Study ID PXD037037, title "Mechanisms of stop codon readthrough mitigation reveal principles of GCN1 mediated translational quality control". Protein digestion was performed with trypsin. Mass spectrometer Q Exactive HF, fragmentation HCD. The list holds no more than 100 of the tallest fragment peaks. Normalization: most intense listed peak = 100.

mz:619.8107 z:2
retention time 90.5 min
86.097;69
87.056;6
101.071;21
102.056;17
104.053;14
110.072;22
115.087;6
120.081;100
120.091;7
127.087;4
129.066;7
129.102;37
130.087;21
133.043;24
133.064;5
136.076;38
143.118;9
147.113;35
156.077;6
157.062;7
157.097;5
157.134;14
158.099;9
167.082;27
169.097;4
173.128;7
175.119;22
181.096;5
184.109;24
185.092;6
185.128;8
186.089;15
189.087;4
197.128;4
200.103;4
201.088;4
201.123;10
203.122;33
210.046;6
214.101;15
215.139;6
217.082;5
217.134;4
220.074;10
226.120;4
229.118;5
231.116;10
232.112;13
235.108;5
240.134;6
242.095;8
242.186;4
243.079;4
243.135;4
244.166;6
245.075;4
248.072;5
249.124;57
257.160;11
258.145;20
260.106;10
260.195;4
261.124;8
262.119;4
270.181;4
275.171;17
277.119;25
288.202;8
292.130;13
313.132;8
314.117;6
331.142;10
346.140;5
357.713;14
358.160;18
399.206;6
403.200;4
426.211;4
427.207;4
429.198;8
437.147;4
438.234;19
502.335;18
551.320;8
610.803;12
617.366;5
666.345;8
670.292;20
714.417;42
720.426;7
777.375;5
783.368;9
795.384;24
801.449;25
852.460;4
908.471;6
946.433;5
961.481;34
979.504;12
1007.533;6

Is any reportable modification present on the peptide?
Negative.

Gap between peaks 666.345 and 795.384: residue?
The match is glutamate (E): gap 129.039, residue mass 129.043.

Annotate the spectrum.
{"147.113": "y(1) +K", "275.171": "y(2) +Q", "438.234": "y(3) +Y", "551.320": "y(4) +I", "666.345": "y(5) +D", "795.384": "y(6) +E", "908.471": "y(7) +I", "979.504": "y(8) +A", "260.106": "b(2) +QM", "331.142": "b(3) +A", "129.102": "y(1)-18", "130.087": "y(1)-17", "257.160": "y(2)-18", "258.145": "y(2)-17", "777.375": "y(6)-18", "242.095": "b(2)-18", "243.079": "b(2)-17", "313.132": "b(3)-18", "314.117": "b(3)-17", "426.211": "b(4)-18", "427.207": "b(4)-17", "670.292": "b(6)-18", "783.368": "b(7)-18", "946.433": "b(8)-18", "101.071": "a(1)", "232.112": "a(2)", "610.803": "precursor-18^2", "358.160": "internal IED", "429.198": "internal AIED", "86.097": "imm L/I", "102.056": "imm E", "104.053": "imm M", "136.076": "imm Y"}

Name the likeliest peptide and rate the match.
{"QMAIEDIYQK": "99%"}

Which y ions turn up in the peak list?
y1, y2, y3, y4, y5, y6, y7 and y8.

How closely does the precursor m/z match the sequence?
Theory gives m/z 619.8079; the error is then +4.5 ppm.